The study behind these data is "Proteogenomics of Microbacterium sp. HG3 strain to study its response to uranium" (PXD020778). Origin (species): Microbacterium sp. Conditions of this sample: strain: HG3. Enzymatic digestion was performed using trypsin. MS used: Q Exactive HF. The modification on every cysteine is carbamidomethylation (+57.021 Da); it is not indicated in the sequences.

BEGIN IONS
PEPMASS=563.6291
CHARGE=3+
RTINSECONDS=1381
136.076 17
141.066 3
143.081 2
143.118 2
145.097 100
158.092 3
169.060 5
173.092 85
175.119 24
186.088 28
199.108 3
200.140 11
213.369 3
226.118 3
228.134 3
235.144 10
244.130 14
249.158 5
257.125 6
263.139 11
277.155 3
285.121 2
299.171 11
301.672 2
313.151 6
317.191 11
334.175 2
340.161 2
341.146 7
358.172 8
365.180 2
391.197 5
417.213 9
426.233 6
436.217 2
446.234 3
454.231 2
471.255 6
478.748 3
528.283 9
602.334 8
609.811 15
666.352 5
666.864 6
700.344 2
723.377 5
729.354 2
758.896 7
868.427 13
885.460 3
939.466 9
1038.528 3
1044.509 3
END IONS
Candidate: TAANLYVAPADREAAR
Probability correct: 0.99
PTMs: none
Formula: C72H117N23O24
Theoretical neutral mass: 1687.8642 Da
Precursor error: +0.8 ppm
Intensity explained: 90%
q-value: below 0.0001
Neutral mass: 1687.865 Da
Order not fixed by the main ion series: T1-A2, P9-D11
What each peak is:
| m/z | ion |
|---|---|
| 145.10 | a2 |
| 173.09 | b2 |
| 186.09 | internal AN |
| 175.12 | y1 |
| 136.08 | imm. Y |
| 609.81 | y11^2 |
| 244.13 | b3 |
| 868.43 | y8-NH3 |
| 263.14 | internal YV |
| 317.19 | y3 |
| 200.14 | internal NL-CO |
| 299.17 | internal ANL |
| 235.14 | internal YV-CO |
| 939.47 | y9-NH3 |
| 528.28 | y10^2 |
| 602.33 | y5 |
| 358.17 | b4 |
| 758.90 | y14^2 |
| 341.15 | b4-NH3 |
| 471.26 | b5 |
| 257.13 | internal AAN |
| 666.35 | y12^2 |
| 249.16 | internal LY-CO |
| 391.20 | internal NLY |
| 723.38 | y13^2 |
| 158.09 | y1-NH3 |
| 226.12 | b3-H2O |
| 478.75 | y9^2 |
| 277.16 | internal LY |
| 228.13 | internal NL |
| 1038.53 | y10-NH3 |
| 446.23 | y4 |
| 885.46 | y8 |
| 454.23 | b5-NH3 |
| 143.08 | internal AA |
| 700.34 | y6-NH3 |
| 301.67 | y5^2 |
| 334.18 | internal YVA |
| 340.16 | b4-H2O |